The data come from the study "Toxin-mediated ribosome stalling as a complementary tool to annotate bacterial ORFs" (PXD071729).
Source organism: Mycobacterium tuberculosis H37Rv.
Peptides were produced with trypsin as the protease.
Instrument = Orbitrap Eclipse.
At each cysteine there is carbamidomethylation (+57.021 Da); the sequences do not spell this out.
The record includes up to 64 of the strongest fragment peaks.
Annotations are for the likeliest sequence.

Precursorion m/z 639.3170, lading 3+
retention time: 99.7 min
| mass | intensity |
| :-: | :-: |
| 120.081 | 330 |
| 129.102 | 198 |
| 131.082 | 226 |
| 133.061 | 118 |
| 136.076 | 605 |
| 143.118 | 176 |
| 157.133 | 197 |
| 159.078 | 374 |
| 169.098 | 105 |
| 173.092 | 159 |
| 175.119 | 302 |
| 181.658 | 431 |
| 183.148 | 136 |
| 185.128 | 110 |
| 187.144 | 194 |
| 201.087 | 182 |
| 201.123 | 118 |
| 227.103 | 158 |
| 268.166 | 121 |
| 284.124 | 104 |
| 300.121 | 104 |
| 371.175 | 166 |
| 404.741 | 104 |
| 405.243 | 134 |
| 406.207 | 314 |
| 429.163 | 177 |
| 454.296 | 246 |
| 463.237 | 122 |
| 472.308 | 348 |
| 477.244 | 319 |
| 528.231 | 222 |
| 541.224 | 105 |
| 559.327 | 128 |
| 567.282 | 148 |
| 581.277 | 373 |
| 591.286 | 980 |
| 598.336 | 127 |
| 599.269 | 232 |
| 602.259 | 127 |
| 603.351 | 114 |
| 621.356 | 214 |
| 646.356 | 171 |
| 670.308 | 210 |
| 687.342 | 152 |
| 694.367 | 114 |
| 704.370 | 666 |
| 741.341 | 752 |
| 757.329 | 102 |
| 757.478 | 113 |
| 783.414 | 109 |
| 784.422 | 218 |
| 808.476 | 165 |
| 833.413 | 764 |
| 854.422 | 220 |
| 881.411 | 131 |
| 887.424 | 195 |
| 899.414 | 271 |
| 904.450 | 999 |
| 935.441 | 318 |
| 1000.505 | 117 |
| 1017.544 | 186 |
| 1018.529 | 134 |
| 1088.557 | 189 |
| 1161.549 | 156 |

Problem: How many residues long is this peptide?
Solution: The peptide has 20 residues.

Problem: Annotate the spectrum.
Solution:
904.450  y9
591.286  y6
833.413  y8
704.370  y7
159.078  b2
477.244  y5
406.207  y4
175.119  y1
899.414  b10
599.269  int(PSDEVA)
131.082  a2
528.231  int(PSDEV)
157.133  int(AI-CO)
887.424  y9-NH3
1088.557  y11
1017.544  y10
201.087  int(AE)
429.163  int(PSDE)
173.092  int(AE-CO)
687.342  y7-NH3
881.411  b10-H2O
1000.505  y10-NH3
185.128  int(AI)
169.098  int(AP)
300.121  int(PSD)
757.329  b8

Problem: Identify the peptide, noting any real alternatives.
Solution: SAPSDEVAAAIAELNASGSR, 99%

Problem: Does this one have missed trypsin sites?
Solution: Count: 0.

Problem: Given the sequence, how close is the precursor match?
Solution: With a calculated m/z of 639.3167, the error comes to +0.5 ppm.